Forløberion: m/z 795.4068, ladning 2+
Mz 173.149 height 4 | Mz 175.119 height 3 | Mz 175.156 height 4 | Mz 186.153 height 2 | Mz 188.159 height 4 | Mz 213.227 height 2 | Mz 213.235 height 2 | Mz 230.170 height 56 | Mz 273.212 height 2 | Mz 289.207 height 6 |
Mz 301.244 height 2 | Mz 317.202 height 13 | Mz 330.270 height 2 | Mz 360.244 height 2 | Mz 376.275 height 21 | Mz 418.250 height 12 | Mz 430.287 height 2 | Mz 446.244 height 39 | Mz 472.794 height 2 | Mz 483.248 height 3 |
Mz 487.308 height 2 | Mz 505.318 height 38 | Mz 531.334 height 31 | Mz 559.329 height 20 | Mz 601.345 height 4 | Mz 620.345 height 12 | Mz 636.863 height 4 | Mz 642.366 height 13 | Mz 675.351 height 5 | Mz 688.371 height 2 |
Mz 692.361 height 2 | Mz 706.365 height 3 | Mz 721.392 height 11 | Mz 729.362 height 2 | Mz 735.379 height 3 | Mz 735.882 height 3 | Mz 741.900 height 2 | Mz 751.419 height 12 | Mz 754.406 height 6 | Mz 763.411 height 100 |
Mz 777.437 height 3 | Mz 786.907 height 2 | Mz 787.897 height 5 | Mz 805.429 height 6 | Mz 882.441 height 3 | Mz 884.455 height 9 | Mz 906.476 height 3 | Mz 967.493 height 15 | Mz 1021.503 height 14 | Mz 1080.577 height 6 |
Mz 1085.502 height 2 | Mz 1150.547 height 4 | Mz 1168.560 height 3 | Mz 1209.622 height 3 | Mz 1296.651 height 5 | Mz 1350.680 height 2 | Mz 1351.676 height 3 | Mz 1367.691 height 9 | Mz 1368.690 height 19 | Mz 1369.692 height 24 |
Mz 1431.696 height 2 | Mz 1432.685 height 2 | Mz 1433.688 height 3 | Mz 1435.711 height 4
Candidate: (+229.16)-SEIM(+15.99)YTDEK(+229.16) (99%)
Modifications: a TMT 6/10/11-plex tag on the N-terminus, oxidation on M4 and a TMT 6/10/11-plex tag on K9 | Molecular formula: C63[13C]8H114N12[15N]2O24S | Calculated monoisotopic mass: 1588.8060 Da | Precursor error: -4.4 ppm | Matched intensity: 72% | Bond coverage: 8 of 8 | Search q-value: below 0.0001 | Protein match: Lipocalin/cytosolic fatty-acid binding domain-containing protein (LOC100050100, A0A3Q2GS71) | Protein's organism: Equus caballus | Measured neutral mass: 1588.799 Da
Fragment ions: 376.28 y1, 505.32 y2, 620.35 y3, 721.39 y4, 884.46 y5, 317.20 b1, 446.24 b2, 559.33 b3, 706.37 b4, 1085.50 b7, 487.31 y2-18, 967.49 y6-64, 1080.58 y7-64, 1209.62 y8-64, 642.37 b4-64, 805.43 b5-64, 906.48 b6-64, 1021.50 b7-64, 1150.55 b8-64, 289.21 a1, 418.25 a2, 531.33 a3, 763.41 prec-64^2+, 230.17 whole tag

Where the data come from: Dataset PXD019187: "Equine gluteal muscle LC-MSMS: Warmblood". This one is from Equus caballus. Conditions of this sample: strain: Warmblood; material: gluteus medius muscle; mixed groups: myofibrillar myopathy and control horses in one TMT10 set; extract: RIPA buffer protein extract, tryptic peptides. The peptides result from digestion with trypsin. Data were collected on Q Exactive HF.